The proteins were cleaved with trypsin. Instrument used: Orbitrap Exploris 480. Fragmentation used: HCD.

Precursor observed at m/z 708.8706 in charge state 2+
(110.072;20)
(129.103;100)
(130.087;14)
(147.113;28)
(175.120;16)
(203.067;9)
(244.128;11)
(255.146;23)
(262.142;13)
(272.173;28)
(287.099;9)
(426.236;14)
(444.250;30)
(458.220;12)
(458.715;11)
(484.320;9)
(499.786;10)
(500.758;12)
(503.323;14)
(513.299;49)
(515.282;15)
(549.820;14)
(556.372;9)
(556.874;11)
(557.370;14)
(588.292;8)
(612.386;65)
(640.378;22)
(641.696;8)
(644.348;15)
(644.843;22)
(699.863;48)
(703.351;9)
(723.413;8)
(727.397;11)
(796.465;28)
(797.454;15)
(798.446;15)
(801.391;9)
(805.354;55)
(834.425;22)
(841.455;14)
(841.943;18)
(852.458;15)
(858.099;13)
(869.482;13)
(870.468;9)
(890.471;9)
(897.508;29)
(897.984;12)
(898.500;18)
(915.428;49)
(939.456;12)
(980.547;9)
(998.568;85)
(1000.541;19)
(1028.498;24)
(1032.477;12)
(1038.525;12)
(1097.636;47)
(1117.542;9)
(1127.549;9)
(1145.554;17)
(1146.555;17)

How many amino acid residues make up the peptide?
It has 13 residues.

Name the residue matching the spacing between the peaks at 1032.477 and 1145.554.
It works out to 113.077, which fits leucine or isoleucine (L/I) (residue mass 113.084).

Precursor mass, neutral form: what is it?
The expression (m/z − 1.00728) × 2 evaluates to 1415.727 Da.

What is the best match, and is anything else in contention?
1. EFDRAADGAVIPR | very strong, 99%

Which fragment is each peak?
175.120 = y1 | 255.146 = y2-NH3 | 272.173 = y2 | 426.236 = y9-H2O²⁺ | 484.320 = y4 | 513.299 = y10²⁺ | 612.386 = y6 | 644.348 = y12²⁺ | 699.863 = precursor-H2O²⁺ | 727.397 = y7 | 798.446 = y8 | 805.354 = b7 | 852.458 = y9-NH3 | 869.482 = y9 | 1032.477 = b10 | 1127.549 = b11-H2O | 1145.554 = b11 | 1146.555 = b11 M+1
Likely interfering peptide: SDKLANGDNIVTTGVHKLDK (3+, m/z 709.05): 147.113 = y1 | 203.067 = b2 | 262.142 = y2 | 444.250 = b4 | 503.323 = y4 | 515.282 = b5 | 640.378 = y5 | 796.465 = y7 | 998.568 = y9 | 1028.498 = b10 | 1097.636 = y10